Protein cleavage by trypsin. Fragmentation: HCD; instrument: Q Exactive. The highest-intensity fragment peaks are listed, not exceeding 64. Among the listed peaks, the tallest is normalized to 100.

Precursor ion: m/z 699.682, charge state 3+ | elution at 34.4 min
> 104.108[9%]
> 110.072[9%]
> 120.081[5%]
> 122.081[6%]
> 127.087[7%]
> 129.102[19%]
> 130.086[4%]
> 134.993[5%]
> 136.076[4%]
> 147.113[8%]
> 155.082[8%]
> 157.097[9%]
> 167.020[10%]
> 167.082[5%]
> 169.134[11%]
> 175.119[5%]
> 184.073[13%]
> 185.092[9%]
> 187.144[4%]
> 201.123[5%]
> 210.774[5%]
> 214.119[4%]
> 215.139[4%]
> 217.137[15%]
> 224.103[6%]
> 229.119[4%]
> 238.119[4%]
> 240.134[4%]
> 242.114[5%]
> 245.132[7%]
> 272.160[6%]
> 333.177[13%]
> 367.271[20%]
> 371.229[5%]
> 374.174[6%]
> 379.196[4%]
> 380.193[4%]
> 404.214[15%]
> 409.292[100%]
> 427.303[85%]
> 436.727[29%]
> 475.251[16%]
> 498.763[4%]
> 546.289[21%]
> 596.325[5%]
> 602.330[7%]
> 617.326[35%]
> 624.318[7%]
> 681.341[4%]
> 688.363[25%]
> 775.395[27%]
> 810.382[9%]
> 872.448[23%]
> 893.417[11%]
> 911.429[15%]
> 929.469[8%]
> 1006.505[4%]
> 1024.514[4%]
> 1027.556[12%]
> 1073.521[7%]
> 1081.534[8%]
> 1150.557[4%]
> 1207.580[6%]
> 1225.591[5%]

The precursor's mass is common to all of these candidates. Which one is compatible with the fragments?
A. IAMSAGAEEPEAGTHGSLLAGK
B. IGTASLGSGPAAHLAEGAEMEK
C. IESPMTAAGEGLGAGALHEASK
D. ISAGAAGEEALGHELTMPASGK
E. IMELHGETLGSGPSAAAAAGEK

Choice E, IMELHGETLGSGPSAAAAAGEK. Matched b and y ions stand at 1 for A, 4 for B, 1 for C, 3 for D and 21 for E.

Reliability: almost certain, 99%
Ion assignments: imm. H (110.07), int GP-CO (127.09), y1-H2O+ (129.10), y1-NH3+ (130.09), y1+ (147.11), int GP (155.08), int PS-CO (157.10), int PS-H2O (167.08), int PS (185.09), int TL-CO (187.14), int AAA (214.12), int TL (215.14), a2+ (217.14), int SGP-H2O (224.10), int SGP (242.11), b2+ (245.13), int TLG (272.16), y3+ (333.18), b3+ (374.17), y9-H2O++ (379.20), int ELH (380.19), y4+ (404.21), y10++ (436.73), y5+ (475.25), y6+ (546.29), a5+ (596.33), y7+ (617.33), b5+ (624.32), b6+ (681.34), y8+ (688.36), y9+ (775.40), b7+ (810.38), y10+ (872.45), b8-H2O+ (893.42), b8+ (911.43), y11+ (929.47), b9-H2O+ (1006.51), b9+ (1024.51), y13+ (1073.52), b10+ (1081.53), b11-H2O+ (1150.56), b12-H2O+ (1207.58), b12+ (1225.59)